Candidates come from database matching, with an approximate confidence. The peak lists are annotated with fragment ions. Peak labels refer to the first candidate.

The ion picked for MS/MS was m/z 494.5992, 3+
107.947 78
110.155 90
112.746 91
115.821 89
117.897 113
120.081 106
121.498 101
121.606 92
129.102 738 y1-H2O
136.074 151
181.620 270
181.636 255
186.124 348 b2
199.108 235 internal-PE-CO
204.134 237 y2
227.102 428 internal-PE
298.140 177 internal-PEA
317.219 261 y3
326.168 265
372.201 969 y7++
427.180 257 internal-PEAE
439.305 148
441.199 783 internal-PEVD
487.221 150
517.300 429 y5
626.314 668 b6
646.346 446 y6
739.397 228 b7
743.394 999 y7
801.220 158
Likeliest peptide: GKPEVDLPEAEIGK, confident
Mods: none
Elemental formula: C65H108N16O23
Calculated monoisotopic mass: 1480.7773 Da
Precursor mass error: -1.0 ppm
Backbone bonds with an ion: 7 of 13
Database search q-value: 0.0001
Observed mass: 1480.776 Da
Stretches of unproven order: G1-K2, P3-D6, A10-E11, G13-K14

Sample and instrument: The sample under study is from Arabidopsis thaliana. Sample details: genotype: DCS1 overexpression (YFP tag); treatment: immunoprecipitation bait DCS1 (YFP tag). Enzyme: trypsin. Instrument: Orbitrap Fusion (fragmentation by HCD).